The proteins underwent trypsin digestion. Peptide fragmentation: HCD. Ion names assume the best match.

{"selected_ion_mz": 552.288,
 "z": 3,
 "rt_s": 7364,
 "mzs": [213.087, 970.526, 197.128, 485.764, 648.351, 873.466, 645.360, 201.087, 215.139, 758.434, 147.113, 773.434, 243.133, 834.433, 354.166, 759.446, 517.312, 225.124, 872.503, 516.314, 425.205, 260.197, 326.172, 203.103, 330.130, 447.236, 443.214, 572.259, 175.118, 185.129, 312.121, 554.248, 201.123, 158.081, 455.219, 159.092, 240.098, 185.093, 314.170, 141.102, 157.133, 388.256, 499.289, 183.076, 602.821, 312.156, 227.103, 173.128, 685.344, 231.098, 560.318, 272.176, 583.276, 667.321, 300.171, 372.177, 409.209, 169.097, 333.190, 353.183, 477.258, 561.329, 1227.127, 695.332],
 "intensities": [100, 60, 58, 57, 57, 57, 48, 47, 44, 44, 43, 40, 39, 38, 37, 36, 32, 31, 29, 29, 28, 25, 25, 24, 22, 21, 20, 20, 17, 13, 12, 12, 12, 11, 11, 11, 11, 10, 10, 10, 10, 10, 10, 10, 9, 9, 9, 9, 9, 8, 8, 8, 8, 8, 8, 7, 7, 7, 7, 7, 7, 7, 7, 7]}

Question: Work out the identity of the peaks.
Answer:
m/z 213.087: PD internal
m/z 970.526: y8
m/z 485.764: y8++
m/z 873.466: y7
m/z 645.360: y5
m/z 201.087: EA internal
m/z 215.139: a2
m/z 758.434: y6
m/z 147.113: y1
m/z 243.133: b2
m/z 354.166: b3-H2O
m/z 225.124: b2-H2O
m/z 516.314: y4
m/z 425.205: b4-H2O
m/z 260.197: y2
m/z 326.172: LPD internal
m/z 330.130: EAE internal
m/z 443.214: b4
m/z 572.259: b5
m/z 312.121: EAE-H2O internal
m/z 554.248: b5-H2O
m/z 185.093: PD-CO internal
m/z 314.170: LEA internal
m/z 388.256: y3
m/z 499.289: y4-NH3
m/z 183.076: EA-H2O internal
m/z 685.344: b6
m/z 583.276: PDLEQ internal
m/z 667.321: b6-H2O
m/z 372.177: b3

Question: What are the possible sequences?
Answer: ELEAELPDLEQQLK
Confidence: 0.99

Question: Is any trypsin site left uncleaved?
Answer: No missed cleavages.

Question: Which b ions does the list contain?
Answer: b2, b3, b4, b5 and b6.